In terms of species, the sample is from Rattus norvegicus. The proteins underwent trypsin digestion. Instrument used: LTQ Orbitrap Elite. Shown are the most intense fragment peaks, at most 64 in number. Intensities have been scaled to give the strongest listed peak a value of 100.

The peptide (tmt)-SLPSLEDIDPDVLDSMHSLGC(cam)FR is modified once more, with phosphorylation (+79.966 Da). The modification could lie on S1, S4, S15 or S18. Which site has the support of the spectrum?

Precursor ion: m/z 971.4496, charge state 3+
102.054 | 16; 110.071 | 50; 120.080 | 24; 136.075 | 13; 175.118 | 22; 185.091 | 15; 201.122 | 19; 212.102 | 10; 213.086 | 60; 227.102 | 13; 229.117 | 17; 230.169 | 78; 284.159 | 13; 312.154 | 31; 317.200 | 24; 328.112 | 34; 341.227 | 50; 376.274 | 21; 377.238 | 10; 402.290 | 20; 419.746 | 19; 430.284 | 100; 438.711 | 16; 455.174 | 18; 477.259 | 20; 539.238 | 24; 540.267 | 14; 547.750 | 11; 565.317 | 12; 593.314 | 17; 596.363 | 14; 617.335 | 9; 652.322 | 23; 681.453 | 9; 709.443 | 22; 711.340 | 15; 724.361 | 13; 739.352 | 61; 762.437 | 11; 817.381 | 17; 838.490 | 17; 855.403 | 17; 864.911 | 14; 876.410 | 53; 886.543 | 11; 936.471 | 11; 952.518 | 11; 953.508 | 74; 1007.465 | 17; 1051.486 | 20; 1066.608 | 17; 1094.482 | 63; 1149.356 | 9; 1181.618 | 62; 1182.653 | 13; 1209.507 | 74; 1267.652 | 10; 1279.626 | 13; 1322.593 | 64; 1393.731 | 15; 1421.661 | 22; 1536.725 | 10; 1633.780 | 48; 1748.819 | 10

b1 at 317.200 and b2 at 430.284 can be matched with the modification on S4, but not with it on S1. Supporting ion data: y9 at 1094.482, y10 at 1209.507 and y11 at 1322.593. Fit: S4, not S15. Ion evidence (y9 at 1094.482, y10 at 1209.507 and y11 at 1322.593) fits S4, not S18. The modification is assigned to S4: (tmt)-SLPS(ph)LEDIDPDVLDSMHSLGC(cam)FR.

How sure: 0.99
Assigned peaks:
| m/z | ion |
|---|---|
| 175.12 | y1 |
| 539.24 | y4 |
| 652.32 | y5 |
| 739.35 | y6 |
| 876.41 | y7 |
| 438.71 | y7^2 |
| 1094.48 | y9 |
| 547.75 | y9^2 |
| 1209.51 | y10 |
| 1322.59 | y11 |
| 1421.66 | y12 |
| 711.34 | y12^2 |
| 817.38 | y14^2 |
| 317.20 | b1 |
| 430.28 | b2 |
| 936.47 | b6 |
| 1051.49 | b7 |
| 596.36 | b4-H3PO4 |
| 709.44 | b5-H3PO4 |
| 838.49 | b6-H3PO4 |
| 953.51 | b7-H3PO4 |
| 1181.62 | b9-H3PO4 |
| 402.29 | a2 |
| 185.09 | internal DP-CO |
| 201.12 | internal SL |
| 213.09 | internal DP |
| 229.12 | internal DI |
| 312.15 | internal PDV |
| 328.11 | internal DPD |
| 540.27 | internal PDVLD |
| 102.05 | imm(E) |
| 110.07 | imm(H) |
| 120.08 | imm(F) |
| 230.17 | whole tag |